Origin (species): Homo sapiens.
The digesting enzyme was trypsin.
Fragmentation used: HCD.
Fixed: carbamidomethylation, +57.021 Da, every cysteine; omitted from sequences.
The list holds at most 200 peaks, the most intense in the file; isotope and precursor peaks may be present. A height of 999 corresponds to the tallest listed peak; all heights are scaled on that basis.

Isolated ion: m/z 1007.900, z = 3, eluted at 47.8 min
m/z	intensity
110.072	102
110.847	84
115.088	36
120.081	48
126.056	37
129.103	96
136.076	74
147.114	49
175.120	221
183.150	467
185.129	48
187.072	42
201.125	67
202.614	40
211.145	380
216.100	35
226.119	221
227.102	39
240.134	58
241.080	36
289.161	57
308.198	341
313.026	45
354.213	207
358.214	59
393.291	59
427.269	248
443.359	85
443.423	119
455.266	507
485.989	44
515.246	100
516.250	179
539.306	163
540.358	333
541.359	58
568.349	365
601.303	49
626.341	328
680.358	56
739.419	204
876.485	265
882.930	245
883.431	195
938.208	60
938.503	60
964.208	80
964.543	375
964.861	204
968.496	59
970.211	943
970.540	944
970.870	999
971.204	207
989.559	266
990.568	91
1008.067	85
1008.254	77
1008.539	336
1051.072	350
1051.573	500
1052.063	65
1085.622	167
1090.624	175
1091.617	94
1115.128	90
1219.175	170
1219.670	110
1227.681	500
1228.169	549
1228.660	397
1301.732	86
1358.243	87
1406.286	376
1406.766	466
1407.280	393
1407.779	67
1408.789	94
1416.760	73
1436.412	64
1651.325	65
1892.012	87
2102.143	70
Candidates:
1. IPPLFPQKPLSLFQTSHTLHLSHLNR, high, 98%
Monoisotopic mass: 3020.6712 Da
Bonds covered: 15 of 25
Protein's organism: Homo sapiens
Observed mass: 3020.678 Da
Annotated peaks: imm. H at 110.072 | imm. F at 120.081 | y_1 at 175.120 | a_2 at 183.150 | internal LS at 201.125 | b_2 at 211.145 | internal PQ at 226.119 | y_2 at 289.161 | b_3 at 308.198 | internal PQK at 354.213 | internal PLF at 358.214 | internal PPLF at 455.266 | y_4 at 539.306 | a_5 at 540.358 | a_5 isotope at 541.359 | b_5 at 568.349 | y_5 at 626.341 | y_6 at 739.419 | y_7 at 876.485 | y_25+++ at 970.211 | y_25+++ isotope at 970.540 | y_25+++ 2nd isotope at 970.870 | y_25+++ 3rd isotope at 971.204 | y_8 at 989.559 | y_8 isotope at 990.568 | y_18++ at 1051.072 | y_18++ isotope at 1051.573 | y_9 at 1090.624 | y_19++ at 1115.128 | y_21-NH3++ at 1219.175 | y_21-NH3++ isotope at 1219.670 | y_10 at 1227.681 | b_23-H2O++ at 1301.732 | b_24-H2O++ at 1358.243 | y_24++ at 1406.286